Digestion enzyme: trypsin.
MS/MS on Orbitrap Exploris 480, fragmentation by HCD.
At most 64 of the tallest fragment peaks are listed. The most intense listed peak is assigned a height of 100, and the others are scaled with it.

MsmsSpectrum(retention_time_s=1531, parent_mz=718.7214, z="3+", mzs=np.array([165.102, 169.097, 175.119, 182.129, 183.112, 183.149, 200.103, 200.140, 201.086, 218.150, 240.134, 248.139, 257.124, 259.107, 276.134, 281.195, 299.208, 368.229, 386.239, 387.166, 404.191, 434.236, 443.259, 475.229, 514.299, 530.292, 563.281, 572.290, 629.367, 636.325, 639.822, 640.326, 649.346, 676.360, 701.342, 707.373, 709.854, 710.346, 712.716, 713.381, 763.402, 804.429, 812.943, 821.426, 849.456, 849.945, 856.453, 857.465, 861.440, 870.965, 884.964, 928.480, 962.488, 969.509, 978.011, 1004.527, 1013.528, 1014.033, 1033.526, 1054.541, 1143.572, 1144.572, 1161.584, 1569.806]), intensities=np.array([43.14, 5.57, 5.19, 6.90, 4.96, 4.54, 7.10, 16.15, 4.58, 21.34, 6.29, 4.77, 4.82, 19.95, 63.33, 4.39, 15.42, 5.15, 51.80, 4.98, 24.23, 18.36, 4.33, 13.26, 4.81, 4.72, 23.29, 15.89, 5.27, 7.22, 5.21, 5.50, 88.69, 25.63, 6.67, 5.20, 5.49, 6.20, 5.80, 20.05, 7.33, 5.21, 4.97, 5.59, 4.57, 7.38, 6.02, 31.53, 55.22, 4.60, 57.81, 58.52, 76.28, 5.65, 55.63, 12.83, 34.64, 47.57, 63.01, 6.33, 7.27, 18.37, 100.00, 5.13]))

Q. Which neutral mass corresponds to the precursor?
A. Computed: 2153.142 Da. Method: (m/z − 1.00728) × 3.

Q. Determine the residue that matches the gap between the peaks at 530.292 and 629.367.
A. With a residue mass of 99.068, valine (V) matches the gap of 99.075.

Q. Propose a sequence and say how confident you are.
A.
1. KAVSGSVIDSRPVSAGEGAPAAK	almost certain, 99%

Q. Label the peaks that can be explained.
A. internal AP (169.097), b2-H2O (182.129), b2-NH3 (183.112), b2 (200.140), y2 (218.150), internal APA (240.134), b3-H2O (281.195), b3 (299.208), b4-H2O (368.229), b4 (386.239), b5 (443.259), y6 (514.299), b6 (530.292), b7 (629.367), y14++ (649.346), precursor-H2O+++ (712.716), y16++ (763.402), y17-NH3++ (804.429), y17++ (812.943), y18++ (856.453), b9 (857.465), b19++ (884.964), y20++ (928.480), y21-NH3++ (969.509), y21++ (978.011), b22++ (1004.527), y22++ (1013.528), y22++ 13C (1014.033), y12 (1054.541)
Probably co-isolated: FQQATGQLESTAR [z=2] - y1 (175.119), b2 (276.134), b3 (404.191), y4 (434.236), b4 (475.229), y5 (563.281), y6 (676.360), y8 (861.440), y9 (962.488), y10 (1033.526), y11 (1161.584)